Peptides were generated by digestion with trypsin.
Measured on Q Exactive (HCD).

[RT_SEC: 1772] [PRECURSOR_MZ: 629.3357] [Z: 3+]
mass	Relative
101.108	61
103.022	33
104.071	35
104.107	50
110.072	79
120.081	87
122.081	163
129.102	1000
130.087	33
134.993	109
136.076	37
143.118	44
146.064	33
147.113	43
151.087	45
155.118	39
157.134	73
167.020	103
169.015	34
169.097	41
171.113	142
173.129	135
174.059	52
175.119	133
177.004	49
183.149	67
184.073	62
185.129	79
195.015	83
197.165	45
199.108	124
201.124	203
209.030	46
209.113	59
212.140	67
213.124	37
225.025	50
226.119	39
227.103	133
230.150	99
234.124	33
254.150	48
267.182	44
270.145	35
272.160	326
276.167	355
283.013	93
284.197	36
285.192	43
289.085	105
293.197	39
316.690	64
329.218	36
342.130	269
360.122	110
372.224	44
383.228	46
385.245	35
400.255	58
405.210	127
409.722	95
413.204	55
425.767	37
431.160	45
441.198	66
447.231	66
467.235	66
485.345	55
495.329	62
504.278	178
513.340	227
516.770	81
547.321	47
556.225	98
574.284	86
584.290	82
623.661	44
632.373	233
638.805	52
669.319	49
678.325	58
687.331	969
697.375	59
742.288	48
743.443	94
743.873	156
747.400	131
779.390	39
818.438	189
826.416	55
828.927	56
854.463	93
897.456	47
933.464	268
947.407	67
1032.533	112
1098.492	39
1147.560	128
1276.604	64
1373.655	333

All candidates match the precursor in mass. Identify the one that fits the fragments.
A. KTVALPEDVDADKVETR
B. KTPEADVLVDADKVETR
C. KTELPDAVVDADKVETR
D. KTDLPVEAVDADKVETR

A, i.e. KTVALPEDVDADKVETR.

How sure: secure
Peak assignments: a1 = 101.108 | int VA-CO = 143.118 | int AL-CO = 157.134 | int VA = 171.113 | int TV-CO = 173.129 | y1 = 175.119 | int AL = 185.129 | int PE-CO = 199.108 | int TV = 201.124 | b2-H2O = 212.140 | b2-NH3 = 213.124 | int PE = 227.103 | b2 = 230.150 | int TVA-H2O = 254.150 | int TVA = 272.160 | y2 = 276.167 | int VAL = 284.197 | y5 2+ = 316.690 | b3 = 329.218 | int PED = 342.130 | b4-NH3 = 383.228 | int TVAL = 385.245 | b4 = 400.255 | y3 = 405.210 | y7 2+ = 409.722 | int PEDV = 441.198 | y8 2+ = 467.235 | a5 = 485.345 | b5-H2O = 495.329 | y4 = 504.278 | b5 = 513.340 | y9 2+ = 516.770 | int PEDVD = 556.225 | y10 2+ = 574.284 | p-NH3 3+ = 623.661 | y5 = 632.373 | y11 2+ = 638.805 | y12-H2O 2+ = 678.325 | y12 2+ = 687.331 | y13 2+ = 743.873 | y6 = 747.400 | y14 2+ = 779.390 | y7 = 818.438 | y15 2+ = 828.927 | b8 = 854.463 | y8 = 933.464 | y9 = 1032.533 | y10 = 1147.560 | y11 = 1276.604 | y12 = 1373.655